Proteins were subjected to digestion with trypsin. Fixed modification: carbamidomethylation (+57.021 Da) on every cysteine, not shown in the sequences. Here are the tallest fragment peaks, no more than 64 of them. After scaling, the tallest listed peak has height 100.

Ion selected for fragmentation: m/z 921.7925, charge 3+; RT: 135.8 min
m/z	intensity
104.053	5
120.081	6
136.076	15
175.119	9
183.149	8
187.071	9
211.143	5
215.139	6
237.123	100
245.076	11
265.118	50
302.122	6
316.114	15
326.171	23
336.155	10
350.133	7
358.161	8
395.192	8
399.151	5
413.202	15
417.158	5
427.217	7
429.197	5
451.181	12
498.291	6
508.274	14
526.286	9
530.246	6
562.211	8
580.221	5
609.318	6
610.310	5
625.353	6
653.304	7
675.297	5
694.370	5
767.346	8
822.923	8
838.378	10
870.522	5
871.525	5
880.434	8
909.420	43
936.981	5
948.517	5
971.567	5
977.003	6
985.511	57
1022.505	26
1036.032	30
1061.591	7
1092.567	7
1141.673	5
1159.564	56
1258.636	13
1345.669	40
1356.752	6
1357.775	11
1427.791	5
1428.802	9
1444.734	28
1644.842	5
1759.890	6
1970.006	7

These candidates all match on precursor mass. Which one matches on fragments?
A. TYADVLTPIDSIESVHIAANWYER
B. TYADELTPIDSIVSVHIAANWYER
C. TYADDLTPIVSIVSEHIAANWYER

Which one? B, TYADELTPIDSIVSVHIAANWYER. A count of matched b and y ions gives 12 for A, 23 for B and 10 for C.

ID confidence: very strong
Labelled peaks:
136.076: Imm-Y
175.119: y1
183.149: internal-PI-28
187.071: internal-AD
211.143: internal-PI
215.139: internal-LT
237.123: a2
245.076: internal-DE
265.118: b2
316.114: internal-ADE
326.171: internal-PID
336.155: b3
350.133: internal-YAD
358.161: internal-DEL
413.202: internal-PIDS
427.217: internal-TPID
429.197: internal-ADEL
451.181: b4
526.286: internal-PIDSI
562.211: b5-18
580.221: b5
625.353: internal-PIDSIV
653.304: y4
675.297: b6-18
767.346: y5
822.923: y14^2
838.378: y6
880.434: y15^2
909.420: y7
936.981: y16^2
977.003: y17-17^2
985.511: y17^2
1022.505: y8
1036.032: y18^2
1092.567: y19^2
1159.564: y9
1258.636: y10
1345.669: y11
1444.734: y12
1644.842: y14
1759.890: y15
1970.006: y17